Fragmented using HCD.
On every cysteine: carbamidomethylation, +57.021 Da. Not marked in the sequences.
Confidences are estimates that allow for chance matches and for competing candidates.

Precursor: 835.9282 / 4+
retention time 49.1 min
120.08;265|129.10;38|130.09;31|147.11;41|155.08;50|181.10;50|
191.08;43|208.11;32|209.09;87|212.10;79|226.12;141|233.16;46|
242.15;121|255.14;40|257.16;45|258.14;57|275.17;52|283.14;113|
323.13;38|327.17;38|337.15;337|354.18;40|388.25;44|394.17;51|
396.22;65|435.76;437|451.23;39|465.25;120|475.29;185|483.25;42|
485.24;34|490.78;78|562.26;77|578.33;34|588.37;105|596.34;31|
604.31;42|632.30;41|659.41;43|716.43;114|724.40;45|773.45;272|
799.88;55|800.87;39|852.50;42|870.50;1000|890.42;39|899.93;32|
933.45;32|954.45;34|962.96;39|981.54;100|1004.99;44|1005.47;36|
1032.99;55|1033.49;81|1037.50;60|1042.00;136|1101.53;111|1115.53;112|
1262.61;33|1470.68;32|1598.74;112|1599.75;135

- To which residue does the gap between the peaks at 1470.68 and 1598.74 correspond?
  Gap of 128.06 observed, consistent with residue mass 128.06 for glutamine (Q).

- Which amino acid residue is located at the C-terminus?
  The residue is lysine (K).

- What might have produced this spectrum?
  (-17.03)-QPQPQPYAVHGHFQPTQTGFLQPGGALSLQK
Match probability: 0.99

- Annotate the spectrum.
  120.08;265 F immonium|129.10;38 y1-H2O|130.09;31 y1-NH3|147.11;41 y1|155.08;50 internal PG|181.10;50 a2|
191.08;43 b2-H2O|208.11;32 unknown|209.09;87 b2|212.10;79 internal PGG|226.12;141 internal PQ|233.16;46 unknown|
242.15;121 internal LQ|255.14;40 unknown|257.16;45 y2-H2O|258.14;57 y2-NH3|275.17;52 y2|283.14;113 internal QPG|
323.13;38 unknown|327.17;38 internal QPT|337.15;337 b3|354.18;40 internal QPQ|388.25;44 y3|394.17;51 unknown|
396.22;65 internal LQPG|435.76;437 y9^2|451.23;39 internal PQPQ|465.25;120 unknown|475.29;185 y4|483.25;42 internal PGGALS|
485.24;34 internal PTQTG|490.78;78 y10-H2O^2|562.26;77 b5|578.33;34 unknown|588.37;105 y5|596.34;31 unknown|
604.31;42 unknown|632.30;41 internal PTQTGF|659.41;43 y6|716.43;114 y7|724.40;45 unknown|773.45;272 y8|
799.88;55 b14^2|800.87;39 unknown|852.50;42 y9-H2O|870.50;1000 y9|890.42;39 b16-NH3^2|899.93;32 unknown|
933.45;32 unknown|954.45;34 b17-NH3^2|962.96;39 b17^2|981.54;100 y10-NH3|1004.99;44 unknown|1005.47;36 unknown|
1032.99;55 b19-H2O^2|1033.49;81 b19-NH3^2|1037.50;60 unknown|1042.00;136 b19^2|1101.53;111 unknown|1115.53;112 b20^2|
1262.61;33 unknown|1470.68;32 b13|1598.74;112 b14|1599.75;135 b14 13C

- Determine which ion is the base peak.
  m/z 870.50 is due to y9, that is, the last 9 residues (PGGALSLQK), charge 1+.

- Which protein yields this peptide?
  G protein pathway suppressor 2 (GPS2, Q13227), residues 224 to 254.

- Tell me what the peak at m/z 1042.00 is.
  m/z 1042.00, ion b19^2, the first 19 residues (QPQPQPYAVHGHFQPTQTG), charge 2+.